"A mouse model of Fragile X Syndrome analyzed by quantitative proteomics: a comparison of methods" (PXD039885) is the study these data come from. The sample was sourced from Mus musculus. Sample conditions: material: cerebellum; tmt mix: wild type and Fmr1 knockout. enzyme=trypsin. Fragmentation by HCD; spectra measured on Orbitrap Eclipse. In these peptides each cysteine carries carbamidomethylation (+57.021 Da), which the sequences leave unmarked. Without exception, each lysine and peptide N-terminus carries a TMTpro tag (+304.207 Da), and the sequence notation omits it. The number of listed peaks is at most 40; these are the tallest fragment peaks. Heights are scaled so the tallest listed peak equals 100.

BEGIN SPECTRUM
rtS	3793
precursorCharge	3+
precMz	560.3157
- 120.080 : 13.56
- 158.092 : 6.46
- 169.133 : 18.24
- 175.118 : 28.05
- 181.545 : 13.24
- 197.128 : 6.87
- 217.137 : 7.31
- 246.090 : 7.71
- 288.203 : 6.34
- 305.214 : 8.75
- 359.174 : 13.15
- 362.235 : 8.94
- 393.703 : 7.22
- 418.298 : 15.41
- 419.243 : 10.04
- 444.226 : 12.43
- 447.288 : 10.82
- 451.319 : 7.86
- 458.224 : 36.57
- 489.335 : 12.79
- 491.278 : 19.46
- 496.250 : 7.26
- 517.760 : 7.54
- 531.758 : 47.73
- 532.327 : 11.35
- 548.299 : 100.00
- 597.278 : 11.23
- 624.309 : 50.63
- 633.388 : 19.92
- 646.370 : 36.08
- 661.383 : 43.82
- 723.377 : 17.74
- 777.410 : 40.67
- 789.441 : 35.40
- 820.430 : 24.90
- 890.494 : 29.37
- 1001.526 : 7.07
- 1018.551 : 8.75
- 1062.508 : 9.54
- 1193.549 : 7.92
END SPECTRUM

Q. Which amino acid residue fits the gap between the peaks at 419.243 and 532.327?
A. Observed 113.084, residue mass 113.084, matched to leucine or isoleucine (L/I).

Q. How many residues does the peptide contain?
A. 12 amino acid residues.

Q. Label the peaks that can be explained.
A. 175.118 y(1); 288.203 y(2); 419.243 y(3); 532.327 y(4); 646.370 y(5); 777.410 y(6); 890.494 y(7); 1018.551 y(8); 362.235 b(1); 491.278 b(2); 548.299 b(3); 661.383 b(4); 789.441 b(5); 158.092 y(1)-17; 1001.526 y(8)-17; 633.388 a(4); 246.090 internal MN; 359.174 internal LMN; 305.214 intact tag

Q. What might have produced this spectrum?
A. GEGLQLMNLMLR [0.99]

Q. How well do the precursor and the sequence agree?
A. The m/z should be 560.3150 in theory, so the error is +1.3 ppm.

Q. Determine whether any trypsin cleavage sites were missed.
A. No site was missed.

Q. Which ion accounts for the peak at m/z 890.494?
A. Peak at m/z 890.494, assigned y(7): the last 7 residues (LMNLMLR), charge 1+.